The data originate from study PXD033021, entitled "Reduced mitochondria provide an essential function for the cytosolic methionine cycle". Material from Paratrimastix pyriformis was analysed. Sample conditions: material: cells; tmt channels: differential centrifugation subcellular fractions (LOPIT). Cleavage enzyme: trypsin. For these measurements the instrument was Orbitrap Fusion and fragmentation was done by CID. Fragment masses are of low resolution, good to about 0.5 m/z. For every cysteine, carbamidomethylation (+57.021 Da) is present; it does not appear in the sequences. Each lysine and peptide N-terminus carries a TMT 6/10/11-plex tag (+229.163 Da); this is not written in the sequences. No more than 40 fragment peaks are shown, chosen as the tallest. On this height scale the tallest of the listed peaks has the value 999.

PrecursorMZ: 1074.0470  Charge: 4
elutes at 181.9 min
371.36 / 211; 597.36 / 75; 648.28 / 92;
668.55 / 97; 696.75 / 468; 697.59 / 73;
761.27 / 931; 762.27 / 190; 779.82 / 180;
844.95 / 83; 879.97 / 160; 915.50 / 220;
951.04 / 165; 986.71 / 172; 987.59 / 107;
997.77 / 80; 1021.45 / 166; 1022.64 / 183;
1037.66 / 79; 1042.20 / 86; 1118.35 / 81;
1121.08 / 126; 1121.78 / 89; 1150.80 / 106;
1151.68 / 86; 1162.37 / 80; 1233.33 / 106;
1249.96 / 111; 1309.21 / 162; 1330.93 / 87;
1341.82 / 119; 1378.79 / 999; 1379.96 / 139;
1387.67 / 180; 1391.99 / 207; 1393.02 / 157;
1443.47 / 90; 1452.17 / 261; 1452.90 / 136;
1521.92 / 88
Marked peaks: 761.27 = y14^2 or b5, 696.75 = y13^2, 371.36 = y3, 1391.99 = y13, 986.71 = b18^2, 951.04 = b17^2, 1393.02 = y13 iso1, 1341.82 = b11-18, 668.55 = y6, 648.28 = b4 or y12^2, 1330.93 = b24^2, 597.36 = y5
Call: EAFALPEAEGDQAEAAAAAEEEETLEPNQLSALALLVPR (tentative, 60%)